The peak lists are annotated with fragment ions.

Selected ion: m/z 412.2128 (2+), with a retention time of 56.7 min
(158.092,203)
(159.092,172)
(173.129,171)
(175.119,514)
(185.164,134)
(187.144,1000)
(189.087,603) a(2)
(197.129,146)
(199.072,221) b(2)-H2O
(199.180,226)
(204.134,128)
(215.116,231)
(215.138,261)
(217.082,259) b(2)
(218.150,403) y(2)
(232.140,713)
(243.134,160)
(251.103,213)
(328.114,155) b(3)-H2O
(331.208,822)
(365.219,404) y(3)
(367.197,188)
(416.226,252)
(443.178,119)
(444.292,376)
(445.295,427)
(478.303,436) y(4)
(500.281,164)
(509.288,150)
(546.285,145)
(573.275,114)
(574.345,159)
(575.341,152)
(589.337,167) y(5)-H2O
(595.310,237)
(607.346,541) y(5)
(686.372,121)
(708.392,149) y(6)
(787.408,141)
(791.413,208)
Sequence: DTELFAK
Confidence: very high
Molecular formula: C37H58N8O13
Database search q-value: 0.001
From protein: Glutamate-1-semialdehyde 2,1-aminomutase (hemL, O66998)
Stretches of unproven order: A6-K7

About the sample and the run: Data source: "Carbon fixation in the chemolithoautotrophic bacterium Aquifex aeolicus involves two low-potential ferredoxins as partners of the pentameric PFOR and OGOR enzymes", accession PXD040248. Source organism: Aquifex aeolicus. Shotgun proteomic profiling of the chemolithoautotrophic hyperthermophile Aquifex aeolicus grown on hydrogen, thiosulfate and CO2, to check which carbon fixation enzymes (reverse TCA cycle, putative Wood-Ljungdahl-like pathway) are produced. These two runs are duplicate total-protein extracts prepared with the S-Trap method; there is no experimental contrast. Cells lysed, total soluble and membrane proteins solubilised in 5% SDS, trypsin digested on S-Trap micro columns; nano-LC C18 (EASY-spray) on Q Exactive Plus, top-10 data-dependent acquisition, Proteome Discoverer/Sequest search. The sample: strain: VF5; material: cells; medium: SME mineral medium with thiosulfate under H2/CO2; time: late exponential phase; extract: total protein extract (5% SDS), S-Trap digestion. Digestion protease: trypsin. Fragmentation by HCD.